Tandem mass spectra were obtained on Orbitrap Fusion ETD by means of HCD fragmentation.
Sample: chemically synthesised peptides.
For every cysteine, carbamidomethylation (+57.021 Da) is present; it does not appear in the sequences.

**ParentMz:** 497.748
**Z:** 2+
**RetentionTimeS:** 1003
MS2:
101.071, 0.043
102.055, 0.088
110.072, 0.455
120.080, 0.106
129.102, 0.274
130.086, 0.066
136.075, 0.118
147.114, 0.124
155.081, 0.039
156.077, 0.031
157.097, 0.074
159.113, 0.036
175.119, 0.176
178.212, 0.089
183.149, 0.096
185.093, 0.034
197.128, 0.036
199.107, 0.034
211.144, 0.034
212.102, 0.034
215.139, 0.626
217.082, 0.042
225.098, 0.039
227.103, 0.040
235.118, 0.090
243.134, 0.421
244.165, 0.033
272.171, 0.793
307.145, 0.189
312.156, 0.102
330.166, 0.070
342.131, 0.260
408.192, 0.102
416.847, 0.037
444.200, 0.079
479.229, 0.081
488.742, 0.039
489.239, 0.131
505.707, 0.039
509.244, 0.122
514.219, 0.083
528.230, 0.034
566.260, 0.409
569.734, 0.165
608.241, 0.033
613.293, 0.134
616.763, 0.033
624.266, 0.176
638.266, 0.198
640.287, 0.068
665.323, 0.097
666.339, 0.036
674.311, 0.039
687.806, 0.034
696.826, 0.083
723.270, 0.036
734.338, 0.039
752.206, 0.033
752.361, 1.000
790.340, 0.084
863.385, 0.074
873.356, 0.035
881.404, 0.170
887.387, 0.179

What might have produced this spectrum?
LESVSATCK
Estimated probability: 0.99

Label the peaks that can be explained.
y1	147.114
y2	307.145
y3	408.192
y4	479.229
y5	566.260
y6	665.323
y7	752.361
y8	881.404
b2	243.134
b3	330.166
y1-18	129.102
y1-17	130.086
b3-18	312.156
a2	215.139
parent-18^2+	488.742
parent-17^2+	489.239
int ES	217.082
imm E	102.055